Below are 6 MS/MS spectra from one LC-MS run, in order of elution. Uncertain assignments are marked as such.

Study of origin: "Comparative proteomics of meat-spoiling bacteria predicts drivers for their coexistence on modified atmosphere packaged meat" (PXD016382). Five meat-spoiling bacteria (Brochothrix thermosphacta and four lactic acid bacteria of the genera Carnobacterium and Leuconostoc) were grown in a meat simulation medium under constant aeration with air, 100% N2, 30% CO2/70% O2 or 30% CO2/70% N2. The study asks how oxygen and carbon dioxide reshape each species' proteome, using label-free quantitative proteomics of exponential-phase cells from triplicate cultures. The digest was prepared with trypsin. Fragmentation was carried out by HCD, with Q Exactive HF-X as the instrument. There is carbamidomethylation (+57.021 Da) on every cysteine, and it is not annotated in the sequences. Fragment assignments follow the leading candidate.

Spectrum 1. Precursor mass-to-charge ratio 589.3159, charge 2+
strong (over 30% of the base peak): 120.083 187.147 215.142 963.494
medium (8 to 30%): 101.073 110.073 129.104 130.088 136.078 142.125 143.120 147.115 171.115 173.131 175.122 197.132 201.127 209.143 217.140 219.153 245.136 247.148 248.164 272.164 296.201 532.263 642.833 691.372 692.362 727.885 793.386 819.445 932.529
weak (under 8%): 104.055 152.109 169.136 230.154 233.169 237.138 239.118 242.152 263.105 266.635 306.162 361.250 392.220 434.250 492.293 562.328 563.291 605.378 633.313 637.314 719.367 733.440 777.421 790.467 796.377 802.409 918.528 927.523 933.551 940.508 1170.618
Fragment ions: 104.055 is imm M | 129.104 is y1-H2O | 130.088 is y1-NH3 | 147.115 is y1 | 187.147 is a2 | 197.132 is b2-H2O | 215.142 is b2 | 272.164 is b3 | 434.250 is y4 | 563.291 is y5 | 793.386 is y7 | 963.494 is y9
Sequence: TIGLTEEGMVK, probability 90%
Monoisotopic mass: 1176.6060 Da
Precursor error: +9.5 ppm
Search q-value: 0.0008
From protein: Protein translocase subunit SecA (secA, A0A2R7ZY25)
Location: 258-268
Probably mixed in: THNQGVFDAYTPEMR, 3+, precursor 589.28. Ions: 175.122 is y1 | 239.118 is b2 | 306.162 is y2 | 532.263 is y4 | 633.313 is y5 | 637.314 is b6 | 796.377 is y6

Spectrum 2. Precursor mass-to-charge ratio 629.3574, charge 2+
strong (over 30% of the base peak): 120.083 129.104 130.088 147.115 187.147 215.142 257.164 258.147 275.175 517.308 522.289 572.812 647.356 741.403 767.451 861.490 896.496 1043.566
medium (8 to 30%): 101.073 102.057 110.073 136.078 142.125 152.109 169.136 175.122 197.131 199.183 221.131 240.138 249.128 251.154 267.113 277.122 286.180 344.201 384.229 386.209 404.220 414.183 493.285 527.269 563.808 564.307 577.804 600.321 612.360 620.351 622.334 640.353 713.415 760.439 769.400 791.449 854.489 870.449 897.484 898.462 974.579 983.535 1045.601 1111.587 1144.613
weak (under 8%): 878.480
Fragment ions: 101.073 is imm Q | 102.057 is imm E | 110.073 is imm H | 120.083 is imm F | 129.104 is y1-H2O | 130.088 is y1-NH3 | 147.115 is y1 | 187.147 is a2 | 197.131 is b2-H2O | 215.142 is b2 | 221.131 is internal TF-CO | 249.128 is internal TF | 251.154 is internal HL | 257.164 is y2-H2O | 258.147 is y2-NH3 | 267.113 is internal EH | 275.175 is y2 | 277.122 is internal FE | 344.201 is b3-H2O | 384.229 is y6++ | 386.209 is y3-H2O | 404.220 is y3 | 414.183 is internal FEH | 493.285 is internal EHLL | 517.308 is y4 | 522.289 is y8++ | 527.269 is internal FEHL | 563.808 is y9-H2O++ | 564.307 is y9-H2O++ 13C | 572.812 is y9++ | 620.351 is parent-H2O++ | 741.403 is b6 | 767.451 is y6 | 854.489 is b7 | 878.480 is y7-H2O | 896.496 is y7 | 983.535 is b8 | 1043.566 is y8 | 1111.587 is b9 | 1144.613 is y9
Sequence: LTFEHLLEQK, probability 99%
Monoisotopic mass: 1256.6765 Da
Precursor error: +18.9 ppm
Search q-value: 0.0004
From protein: Carbamoyl-phosphate synthase small subunit (CKN69_01940, A0A5F0MX12)
Location: 278-287

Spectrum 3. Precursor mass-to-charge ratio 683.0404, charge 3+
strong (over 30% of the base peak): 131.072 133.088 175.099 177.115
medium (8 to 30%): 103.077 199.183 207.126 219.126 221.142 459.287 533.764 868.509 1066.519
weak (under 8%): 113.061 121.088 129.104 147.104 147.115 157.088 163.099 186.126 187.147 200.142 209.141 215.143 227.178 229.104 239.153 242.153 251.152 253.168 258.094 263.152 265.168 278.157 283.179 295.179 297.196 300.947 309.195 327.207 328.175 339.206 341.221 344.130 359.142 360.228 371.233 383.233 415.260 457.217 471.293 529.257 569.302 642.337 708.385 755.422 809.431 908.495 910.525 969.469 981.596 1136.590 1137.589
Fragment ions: 129.104 is y1-H2O | 147.115 is y1 | 199.183 is a2 | 227.178 is b2 | 278.157 is y2 | 360.228 is b7-H2O++ | 533.764 is y9++ | 708.385 is y6 | 809.431 is y7 | 868.509 is b8 | 969.469 is y8 | 981.596 is b9 | 1066.519 is y9
Sequence: LLIGKPDMIPCTPYGIMK, probability 90%
Monoisotopic mass: 2046.0716 Da
Precursor error: +13.6 ppm
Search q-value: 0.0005
From protein: Bifunctional protein FolD (folD, A0A2R8A1L9)
Location: 130-147

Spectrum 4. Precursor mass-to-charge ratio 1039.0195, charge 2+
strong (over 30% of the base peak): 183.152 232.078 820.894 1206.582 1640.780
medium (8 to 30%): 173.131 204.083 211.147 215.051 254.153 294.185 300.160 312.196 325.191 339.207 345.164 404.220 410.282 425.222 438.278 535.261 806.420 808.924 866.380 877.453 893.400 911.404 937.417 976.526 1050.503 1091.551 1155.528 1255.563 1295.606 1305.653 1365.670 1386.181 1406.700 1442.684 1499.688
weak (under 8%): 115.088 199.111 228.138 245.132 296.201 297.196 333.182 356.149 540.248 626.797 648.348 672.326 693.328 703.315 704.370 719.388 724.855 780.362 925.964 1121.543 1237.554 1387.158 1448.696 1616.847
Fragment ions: 300.160 is b3 | 1499.688 is y13-H2O
Sequence: AIDLFYDGSEFTVLETEK, probability 60%

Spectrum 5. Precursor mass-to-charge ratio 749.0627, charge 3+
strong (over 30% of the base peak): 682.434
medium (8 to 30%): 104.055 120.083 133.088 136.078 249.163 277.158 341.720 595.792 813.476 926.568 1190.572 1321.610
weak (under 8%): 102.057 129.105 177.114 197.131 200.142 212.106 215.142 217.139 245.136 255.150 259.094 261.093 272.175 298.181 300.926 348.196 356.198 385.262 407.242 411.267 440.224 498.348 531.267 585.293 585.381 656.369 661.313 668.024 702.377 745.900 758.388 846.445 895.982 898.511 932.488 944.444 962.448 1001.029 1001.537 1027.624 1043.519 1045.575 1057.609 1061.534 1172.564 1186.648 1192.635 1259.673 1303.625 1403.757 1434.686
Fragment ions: 102.057 is imm E | 104.055 is imm M | 120.083 is imm F | 129.105 is y1-H2O | 136.078 is imm Y | 249.163 is a2 | 277.158 is b2 | 348.196 is internal YLA | 440.224 is b3 | 702.377 is y12++ | 745.900 is y13++ | 898.511 is y8 | 1045.575 is y9 | 1192.635 is y10 | 1403.757 is y12
Sequence: IYYLAMSPNFFGTITEHLK, probability 90%
Monoisotopic mass: 2244.1289 Da
Precursor error: +16.6 ppm
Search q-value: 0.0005
From protein: Glucose-6-phosphate 1-dehydrogenase (zwf, A0AAW8R9P3)
Location: 114-132
Probably mixed in: EEFEKIDAVEMLMPSLLPR, 3+, precursor 749.73. Ions: 259.094 is b2 | 272.175 is y2 | 385.262 is y3 | 498.348 is y4 | 585.381 is y5 | 682.434 is y6 | 813.476 is y7 | 1057.609 is y9 | 1061.534 is b9 | 1186.648 is y10 | 1190.572 is b10 | 1321.610 is b11

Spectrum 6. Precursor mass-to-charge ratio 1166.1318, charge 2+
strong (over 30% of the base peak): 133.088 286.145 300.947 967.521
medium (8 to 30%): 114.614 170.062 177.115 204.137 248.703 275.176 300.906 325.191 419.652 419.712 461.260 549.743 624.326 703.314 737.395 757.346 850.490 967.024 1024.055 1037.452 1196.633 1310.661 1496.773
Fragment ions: 204.137 is y2 | 275.176 is y3 | 286.145 is b3 | 325.191 is internal LPN | 461.260 is y4 | 624.326 is y5 | 850.490 is y7 | 967.024 is y17++ | 967.521 is y17++ 13C | 1310.661 is y11
Sequence: DGLLPNLLGKDTEDILYWAGK, probability 90%
Monoisotopic mass: 2330.2158 Da
Precursor error: +14.2 ppm
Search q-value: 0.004